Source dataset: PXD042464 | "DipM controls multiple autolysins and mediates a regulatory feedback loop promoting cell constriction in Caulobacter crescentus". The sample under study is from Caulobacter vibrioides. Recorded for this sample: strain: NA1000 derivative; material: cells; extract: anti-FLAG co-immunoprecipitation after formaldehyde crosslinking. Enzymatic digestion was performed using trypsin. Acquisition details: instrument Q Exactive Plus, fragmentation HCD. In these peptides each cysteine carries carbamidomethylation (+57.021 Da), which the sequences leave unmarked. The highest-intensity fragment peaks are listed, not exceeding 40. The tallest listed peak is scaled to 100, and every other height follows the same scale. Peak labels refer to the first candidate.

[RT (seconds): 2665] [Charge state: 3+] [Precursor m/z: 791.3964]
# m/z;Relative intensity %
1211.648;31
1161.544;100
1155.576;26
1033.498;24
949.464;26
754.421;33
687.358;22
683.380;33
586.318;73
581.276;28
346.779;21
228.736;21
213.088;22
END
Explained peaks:
213.088 int. PD
581.276 y10++
586.318 y5
683.380 b7
687.358 y6
754.421 b8
949.464 y8
1161.544 y10
1211.648 b13
Top hit: AAGRDVIALSAGEPDFDTPDNIK
How sure: 90%
Modified residues: none
Molecular formula: C102H162N28O37
Monoisotopic mass: 2371.1656 Da
Precursor error: +0.8 ppm
From protein: Aminotransferase (CCNA_01603, A0A0H3C8I0)
Organism: Caulobacter vibrioides
Order not shown by the fragments: A1-I7, L9-E13, P14-D15, F16-D17, P19-K23